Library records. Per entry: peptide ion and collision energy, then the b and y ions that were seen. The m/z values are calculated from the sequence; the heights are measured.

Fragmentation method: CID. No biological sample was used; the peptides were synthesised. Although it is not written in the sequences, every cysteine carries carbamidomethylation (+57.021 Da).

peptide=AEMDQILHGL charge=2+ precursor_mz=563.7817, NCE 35
(926.476 100) "y8"; (463.742 75) "y8²⁺"; (326.182 71) "y3"; (439.266 52) "y4";
(795.436 49) "y7"; (801.381 46) "b7"; (552.350 45) "y5"; (498.234 41) "b9²⁺";
(201.087 36) "b2"; (688.297 28) "b6"; (680.409 22) "y6"; (447.154 16) "b4";
(938.440 13) "b8"; (469.724 11) "b8²⁺"; (575.213 11) "b5"; (528.263 9) "y9²⁺";
(332.127 7) "b3"; (189.123 6) "y2"; (995.461 6) "b9"; (398.222 2) "y7²⁺";
(340.708 1) "y6²⁺"; (1055.519 1) "y9"

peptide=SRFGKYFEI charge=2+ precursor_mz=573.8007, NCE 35
(508.253 100) "b8²⁺"; (886.457 38) "b7"; (739.389 30) "b6"; (244.140 15) "b2";
(530.285 14) "y8²⁺"; (448.230 9) "b4"; (903.461 9) "y7"; (370.198 7) "b6²⁺";
(261.145 7) "y2"; (408.213 7) "y3"; (1015.500 7) "b8"; (391.209 6) "b3";
(756.393 5) "y6"; (576.325 3) "b5"; (452.234 2) "y7²⁺"; (699.371 2) "y5";
(350.189 1) "y5²⁺"; (1059.562 1) "y8"

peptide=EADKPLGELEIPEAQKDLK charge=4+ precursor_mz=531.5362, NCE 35
(585.822 100) "y10²⁺"; (642.364 37) "y11²⁺"; (428.578 34) "y11³⁺"; (521.301 31) "y9²⁺";
(464.759 24) "y8²⁺"; (560.645 11) "y15³⁺"; (490.600 9) "y13³⁺"; (735.396 7) "y13²⁺";
(260.197 6) "y2"; (706.885 4) "y12²⁺"; (641.686 4) "y17³⁺"; (603.344 4) "y16³⁺";
(390.884 3) "y10³⁺"; (471.593 2) "y12³⁺"; (598.314 2) "b11²⁺"; (310.175 1) "y8³⁺";
(503.319 1) "y4"; (477.251 1) "b9²⁺"; (665.365 1) "y18³⁺"; (356.187 1) "b7²⁺";
(351.711 1) "y6²⁺"; (631.377 1) "y5"; (840.410 1) "b8"; (840.464 1) "y15²⁺";
(654.346 1) "b6"; (416.232 1) "y7²⁺"; (646.840 1) "b12²⁺"; (541.772 1) "b10²⁺";
(711.362 1) "b13²⁺"; (711.367 1) "b7"; (444.209 1) "b4"; (420.709 1) "b8²⁺";
(201.087 1) "b2"; (928.510 1) "y8"; (375.224 1) "y3"; (271.134 1) "b5²⁺";
(831.457 1) "y7"; (1082.536 1) "b10"; (188.116 1) "y3²⁺"; (316.114 1) "b3";
(316.192 1) "y5²⁺"; (791.938 1) "y14²⁺"; (583.640 1) "b16³⁺"; (932.470 1) "b17²⁺";
(810.909 1) "b15²⁺"; (211.131 1) "y5³⁺"; (327.676 1) "b6²⁺"; (874.957 1) "b16²⁺";
(953.494 1) "b9"; (1195.620 1) "b11"; (222.608 1) "b4²⁺"; (252.163 1) "y4²⁺";
(528.294 1) "y14³⁺"; (904.512 1) "y16²⁺"

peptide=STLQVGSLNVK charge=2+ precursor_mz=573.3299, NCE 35
(617.362 100) "y6"; (716.430 47) "y7"; (529.298 35) "b5"; (479.290 34) "y9²⁺";
(844.489 20) "y8"; (560.340 15) "y5"; (430.230 12) "b4"; (360.224 10) "y3";
(473.308 7) "y4"; (999.547 7) "b10"; (957.573 6) "y9"; (786.436 5) "b8";
(586.320 4) "b6"; (422.748 3) "y8²⁺"; (900.479 3) "b9"; (246.181 3) "y2";
(673.352 3) "b7"; (302.171 3) "b3"; (189.087 2) "b2"; (309.184 1) "y6²⁺"

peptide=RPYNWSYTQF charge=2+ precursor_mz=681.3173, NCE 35
(598.778 100) "b9²⁺"; (967.442 56) "b7"; (534.749 37) "b8²⁺"; (1068.490 34) "b8";
(804.379 21) "b6"; (717.347 19) "b5"; (1196.548 12) "b9"; (395.193 12) "y3";
(294.145 9) "y2"; (531.267 8) "b4"; (645.288 7) "y5"; (558.256 6) "y4";
(484.225 4) "b7²⁺"; (417.224 4) "b3"; (254.161 3) "b2"; (831.367 3) "y6";
(1108.473 2) "y8"; (945.410 1) "y7"; (402.693 1) "b6²⁺"; (1205.526 1) "y9";
(359.177 1) "b5²⁺"

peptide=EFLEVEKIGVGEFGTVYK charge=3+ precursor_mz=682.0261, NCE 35
(900.446 100) "y8"; (713.882 99) "y13²⁺"; (827.938 98) "y15²⁺"; (763.417 70) "y14²⁺";
(714.382 63) "y6"; (567.314 60) "y5"; (884.480 58) "y16²⁺"; (601.327 43) "b11²⁺";
(665.848 38) "b12²⁺"; (843.425 37) "y7"; (649.361 35) "y12²⁺"; (500.261 33) "y9²⁺";
(528.772 24) "y10²⁺"; (572.816 21) "b10²⁺"; (1056.536 19) "y10"; (949.483 19) "b17²⁺";
(585.314 17) "y11²⁺"; (450.727 17) "y8²⁺"; (747.356 17) "b6"; (510.292 16) "y4";
(739.382 15) "b13²⁺"; (618.313 15) "b5"; (818.417 13) "b15²⁺"; (867.951 13) "b16²⁺";
(422.216 10) "y7²⁺"; (875.451 9) "b7"; (999.515 9) "y9"; (519.245 8) "b4";
(409.245 8) "y3"; (310.176 7) "y2"; (523.282 6) "b9²⁺"; (390.202 6) "b3";
(494.771 6) "b8²⁺"; (1169.620 5) "y11"; (988.535 5) "b8"; (1045.556 5) "b9";
(277.118 4) "b2"; (255.650 4) "y4²⁺"; (1144.625 2) "b10"; (1330.689 1) "b12";
(284.160 1) "y5²⁺"

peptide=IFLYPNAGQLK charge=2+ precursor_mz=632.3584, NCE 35
(727.410 100) "y7"; (1003.557 52) "y9"; (890.473 46) "y8"; (537.307 32) "b4";
(374.244 27) "b3"; (261.160 25) "b2"; (1004.520 19) "b9"; (575.816 7) "y10²⁺";
(502.282 7) "y9²⁺"; (445.277 4) "y4"; (445.740 4) "y8²⁺"; (364.208 3) "y7²⁺";
(1117.604 3) "b10"; (819.440 1) "b7"; (1150.625 1) "y10"; (260.197 1) "y2";
(516.314 1) "y5"; (748.403 1) "b6"; (876.461 1) "b8"; (388.255 1) "y3";
(630.357 1) "y6"

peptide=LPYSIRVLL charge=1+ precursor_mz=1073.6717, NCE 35
(960.588 100) "y8"; (730.425 61) "b6"; (942.577 60) "b8"; (829.493 26) "b7";
(700.472 16) "y6"; (863.535 13) "y7"; (613.440 7) "y5"; (461.239 6) "b4";
(574.324 5) "b5"; (500.355 5) "y4"; (374.207 2) "b3"

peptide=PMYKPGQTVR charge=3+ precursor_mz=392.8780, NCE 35
(540.287 100) "y9²⁺"; (474.767 76) "y8²⁺"; (657.368 54) "y6"; (229.101 11) "b2";
(329.188 8) "y6²⁺"; (375.235 6) "y3"; (452.223 4) "b8²⁺"; (274.187 4) "y2";
(503.294 2) "y4"; (560.315 2) "y5"; (175.119 2) "y1"; (785.463 1) "y7";
(337.670 1) "b6²⁺"; (520.259 1) "b4"; (309.159 1) "b5²⁺"; (501.758 1) "b9²⁺";
(674.333 1) "b6"; (948.526 1) "y8"; (252.150 1) "y4²⁺"; (280.661 1) "y5²⁺";
(393.235 1) "y7²⁺"; (802.392 1) "b7"; (903.439 1) "b8"; (617.312 1) "b5"

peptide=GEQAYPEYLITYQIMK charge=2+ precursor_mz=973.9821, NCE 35
(1398.734 100) "y11"; (549.230 25) "b5"; (783.407 10) "y6"; (896.491 7) "y7";
(1561.797 6) "y12"; (1164.557 6) "b10"; (1009.575 5) "y8"; (386.167 5) "b4";
(880.950 4) "y14²⁺"; (1051.473 4) "b9"; (938.389 4) "b8"; (682.359 3) "y5";
(1265.605 3) "b11"; (1172.638 3) "y9"; (315.130 2) "b3"; (519.296 2) "y4";
(1428.668 2) "b12"; (1632.834 2) "y13"; (1556.727 2) "b13"; (1301.681 1) "y10";
(699.870 1) "y11²⁺"; (775.326 1) "b7"; (391.237 1) "y3"; (505.291 1) "y8²⁺";
(1800.851 1) "b15"; (1669.811 1) "b14"; (646.283 1) "b6"; (278.153 1) "y2";
(945.471 1) "y15²⁺"; (651.344 1) "y10²⁺"; (1760.893 1) "y14"

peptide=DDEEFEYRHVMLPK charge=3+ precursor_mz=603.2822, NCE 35
(789.393 100) "y12²⁺"; (660.350 84) "y10²⁺"; (660.778 84) "b10²⁺"; (724.871 83) "y11²⁺";
(782.840 32) "b12²⁺"; (726.298 23) "b11²⁺"; (522.295 21) "y8²⁺"; (587.359 19) "y5";
(586.816 17) "y9²⁺"; (231.061 11) "b2"; (488.290 10) "y4"; (831.367 9) "b13²⁺";
(244.166 9) "y2"; (489.146 8) "b4"; (611.244 7) "b9²⁺"; (846.906 7) "y13²⁺";
(360.104 6) "b3"; (440.763 6) "y7²⁺"; (357.250 3) "y3"; (765.257 3) "b6";
(542.715 3) "b8²⁺"; (362.712 2) "y6²⁺"; (636.215 2) "b5"; (1084.422 2) "b8";
(1221.481 1) "b9"; (928.321 1) "b7"; (1043.582 1) "y8"; (294.183 1) "y5²⁺";
(880.519 1) "y7"; (1451.590 1) "b11"; (1320.549 1) "b10"; (1319.693 1) "y10";
(1172.625 1) "y9"; (1564.674 1) "b12"

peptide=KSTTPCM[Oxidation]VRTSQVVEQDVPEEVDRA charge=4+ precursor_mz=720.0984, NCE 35
(1031.998 100) "b18²⁺"; (815.389 98) "y7"; (655.312 72) "b17³⁺"; (982.464 72) "b17²⁺";
(408.198 55) "y7²⁺"; (796.400 36) "b14²⁺"; (688.335 29) "b18³⁺"; (860.921 19) "b15²⁺";
(675.313 18) "b6"; (746.866 17) "b13²⁺"; (589.294 12) "y5"; (930.113 11) "b24³⁺";
(574.283 9) "b15³⁺"; (693.331 8) "y12²⁺"; (839.737 7) "b22³⁺"; (697.332 7) "b12²⁺";
(914.458 7) "y8"; (616.970 6) "b16³⁺"; (460.251 5) "y4"; (806.714 5) "b21³⁺";
(806.894 5) "y14²⁺"; (1029.485 5) "y9"; (924.951 4) "b16²⁺"; (457.733 4) "y8²⁺";
(643.797 4) "y11²⁺"; (246.156 4) "y2"; (531.269 4) "b14³⁺"; (361.183 3) "y3";
(633.302 3) "b11²⁺"; (579.275 3) "y10²⁺"; (742.865 3) "y13²⁺"; (461.212 2) "b8²⁺";
(539.263 2) "b9²⁺"; (822.348 2) "b7"; (498.246 2) "b13³⁺"; (820.721 2) "y21³⁺";
(515.246 2) "y9²⁺"; (515.282 2) "b5"; (921.417 2) "b8"; (850.410 2) "y15²⁺";
(854.404 1) "y22³⁺"; (258.145 1) "b5²⁺"; (1157.543 1) "y10"; (1145.046 1) "b20²⁺";
(465.224 1) "b12³⁺"; (788.370 1) "y20³⁺"; (1028.519 1) "y18²⁺"; (1102.037 1) "y19²⁺";
(422.537 1) "b11³⁺"; (1209.567 1) "b21²⁺"; (338.160 1) "b6²⁺"; (1178.566 1) "b10";
(418.230 1) "b4"; (1286.586 1) "y11"; (1080.525 1) "b19²⁺"; (359.844 1) "b9³⁺";
(295.151 1) "y5²⁺"; (1077.518 1) "b9"; (317.182 1) "b3"; (1230.578 1) "y21²⁺";
(720.686 1) "b19³⁺"; (216.134 1) "b2"; (1484.723 1) "y13"; (1385.654 1) "y12";
(1394.666 1) "b24²⁺"; (1800.861 1) "y16"; (1699.813 1) "y15"; (1265.598 1) "b11";
(1316.615 1) "b23²⁺"

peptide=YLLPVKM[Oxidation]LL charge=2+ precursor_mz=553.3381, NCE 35
(487.791 100) "b8²⁺"; (861.490 41) "b7"; (431.249 39) "b7²⁺"; (245.186 33) "y2";
(716.438 24) "y6"; (974.574 20) "b8"; (277.155 18) "b2"; (487.292 16) "b4";
(390.239 9) "b3"; (829.522 8) "y7"; (415.264 6) "y7²⁺"; (619.385 3) "y5";
(714.455 1) "b6"; (310.196 1) "y5²⁺"; (586.360 1) "b5"; (260.662 1) "y4²⁺";
(471.806 1) "y8²⁺"; (392.221 1) "y3"

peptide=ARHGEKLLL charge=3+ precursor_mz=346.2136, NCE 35
(453.269 100) "b8²⁺"; (396.727 24) "b7²⁺"; (340.185 20) "b6²⁺"; (132.102 19) "y1";
(336.718 10) "y6²⁺"; (183.106 8) "b3²⁺"; (365.204 7) "b3"; (211.617 5) "b4²⁺";
(228.146 5) "b2"; (405.248 5) "y7²⁺"; (245.186 4) "y2"; (486.365 4) "y4";
(276.138 4) "b5²⁺"; (672.429 4) "y6"; (551.268 4) "b5"; (679.363 3) "b6";
(422.226 1) "b4"; (615.408 1) "y5"; (483.298 1) "y8²⁺"; (792.448 1) "b7";
(358.270 1) "y3"